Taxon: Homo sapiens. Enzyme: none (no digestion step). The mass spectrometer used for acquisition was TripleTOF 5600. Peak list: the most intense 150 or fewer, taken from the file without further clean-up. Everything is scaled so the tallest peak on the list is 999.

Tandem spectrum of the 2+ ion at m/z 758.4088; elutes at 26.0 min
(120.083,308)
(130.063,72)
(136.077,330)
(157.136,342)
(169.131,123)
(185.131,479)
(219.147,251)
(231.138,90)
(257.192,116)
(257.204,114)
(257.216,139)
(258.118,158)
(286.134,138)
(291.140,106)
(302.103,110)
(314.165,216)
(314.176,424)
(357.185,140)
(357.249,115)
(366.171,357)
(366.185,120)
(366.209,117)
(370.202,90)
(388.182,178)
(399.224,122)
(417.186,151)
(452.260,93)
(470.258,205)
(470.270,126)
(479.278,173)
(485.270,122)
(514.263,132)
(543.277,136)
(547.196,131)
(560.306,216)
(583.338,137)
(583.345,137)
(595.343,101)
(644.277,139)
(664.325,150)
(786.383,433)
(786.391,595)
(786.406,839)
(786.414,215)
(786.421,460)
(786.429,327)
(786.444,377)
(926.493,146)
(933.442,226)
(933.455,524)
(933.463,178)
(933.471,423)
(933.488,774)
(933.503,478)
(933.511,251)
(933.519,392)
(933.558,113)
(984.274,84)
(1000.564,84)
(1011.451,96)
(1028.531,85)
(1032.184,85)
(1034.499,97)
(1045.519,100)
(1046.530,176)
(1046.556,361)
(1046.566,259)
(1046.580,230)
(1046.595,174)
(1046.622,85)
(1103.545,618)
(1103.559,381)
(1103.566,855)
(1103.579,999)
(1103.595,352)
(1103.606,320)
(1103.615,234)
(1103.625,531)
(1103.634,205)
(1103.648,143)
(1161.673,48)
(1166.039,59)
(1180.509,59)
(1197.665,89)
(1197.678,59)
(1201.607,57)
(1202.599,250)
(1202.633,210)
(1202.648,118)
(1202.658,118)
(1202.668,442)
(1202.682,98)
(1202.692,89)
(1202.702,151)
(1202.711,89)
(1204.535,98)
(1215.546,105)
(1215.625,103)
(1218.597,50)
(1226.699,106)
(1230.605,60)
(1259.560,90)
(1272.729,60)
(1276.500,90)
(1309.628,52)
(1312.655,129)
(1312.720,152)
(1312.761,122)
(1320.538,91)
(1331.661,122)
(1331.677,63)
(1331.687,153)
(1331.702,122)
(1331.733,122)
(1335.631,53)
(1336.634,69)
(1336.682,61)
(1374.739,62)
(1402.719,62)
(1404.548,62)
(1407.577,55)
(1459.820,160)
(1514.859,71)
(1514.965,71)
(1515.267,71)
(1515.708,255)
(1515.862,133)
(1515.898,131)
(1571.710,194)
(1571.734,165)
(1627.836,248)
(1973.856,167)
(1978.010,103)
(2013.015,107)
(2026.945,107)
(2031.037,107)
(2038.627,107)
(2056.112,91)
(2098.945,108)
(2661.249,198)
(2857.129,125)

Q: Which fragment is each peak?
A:
560.306	y5
786.414	y7
933.471	y8
1046.566	y9
1103.579	y10
1202.648	y11
1331.702	y12
185.131	b2
314.176	b3
470.258	b5
583.345	b6
1312.720	b12
543.277	y5-NH3
1028.531	y9-H2O
157.136	a2
120.083	immonium F

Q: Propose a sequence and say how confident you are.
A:
1. AIEVGIFPERISQG (high, 98%)